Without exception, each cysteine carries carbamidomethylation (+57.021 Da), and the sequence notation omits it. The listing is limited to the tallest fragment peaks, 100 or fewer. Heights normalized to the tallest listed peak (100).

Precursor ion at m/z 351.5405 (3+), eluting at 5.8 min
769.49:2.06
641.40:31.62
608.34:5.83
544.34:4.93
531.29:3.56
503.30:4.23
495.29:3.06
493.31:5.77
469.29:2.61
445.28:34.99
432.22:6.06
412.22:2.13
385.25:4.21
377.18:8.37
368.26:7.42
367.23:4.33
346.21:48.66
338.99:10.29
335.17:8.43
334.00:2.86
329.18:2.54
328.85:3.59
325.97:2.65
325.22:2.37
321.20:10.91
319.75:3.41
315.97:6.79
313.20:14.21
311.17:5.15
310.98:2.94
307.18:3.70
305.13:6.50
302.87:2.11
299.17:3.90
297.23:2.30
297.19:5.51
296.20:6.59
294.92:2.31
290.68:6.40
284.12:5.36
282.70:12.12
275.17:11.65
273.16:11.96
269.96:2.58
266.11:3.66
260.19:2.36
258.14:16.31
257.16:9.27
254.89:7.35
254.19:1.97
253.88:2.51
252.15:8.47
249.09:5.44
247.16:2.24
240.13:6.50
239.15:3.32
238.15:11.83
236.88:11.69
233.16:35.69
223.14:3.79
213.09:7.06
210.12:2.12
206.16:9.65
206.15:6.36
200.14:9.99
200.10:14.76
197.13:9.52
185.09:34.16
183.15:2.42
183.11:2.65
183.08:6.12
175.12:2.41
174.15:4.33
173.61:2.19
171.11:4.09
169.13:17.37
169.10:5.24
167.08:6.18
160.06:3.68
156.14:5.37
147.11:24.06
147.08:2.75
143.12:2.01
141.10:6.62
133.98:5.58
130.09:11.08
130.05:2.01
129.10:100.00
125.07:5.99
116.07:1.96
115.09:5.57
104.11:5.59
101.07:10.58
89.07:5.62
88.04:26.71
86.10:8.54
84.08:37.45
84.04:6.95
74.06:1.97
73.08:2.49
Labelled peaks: 147.11 y1; 74.06 y1^2+; 275.17 y2; 346.21 y3; 173.61 y3^2+; 445.28 y4; 223.14 y4^2+; 544.34 y5; 641.40 y6; 321.20 y6^2+; 769.49 y7; 385.25 y7^2+; 469.29 y9^2+; 313.20 y9^3+; 213.09 b2; 284.12 b3; 412.22 b4; 608.34 b6; 129.10 y1-H2O; 130.09 y1-NH3; 257.16 y2-H2O; 258.14 y2-NH3; 329.18 y3-NH3; 266.11 b3-H2O; 88.04 a1; 185.09 a2; 296.20 internal PVV; 297.19 internal PAK; 299.17 internal VAQ; 325.22 internal KPV; 367.23 internal PVVA; 493.31 internal PAKPV; 495.29 internal PVVAQ; 84.04 Q-NH3 immonium; 84.08 K-NH3 immonium; 101.07 Q immonium
Top hit: DPAKPVVAQK (prob. 99%)
PTMs: none
Chemical formula: C47H81N13O14
Monoisotopic mass: 1051.6026 Da
Cleavages seen: 9 of 9
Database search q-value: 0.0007
Protein's organism: Mus musculus
Observed mass: 1051.600 Da

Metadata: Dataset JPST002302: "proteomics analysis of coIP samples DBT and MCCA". This one is from Mus musculus. The sample: genotype: wild type; treatment: anti-MCCA antibody pull-down. The proteins were cleaved with trypsin. The mass spectrometer used was Q Exactive, with HCD as the fragmentation method.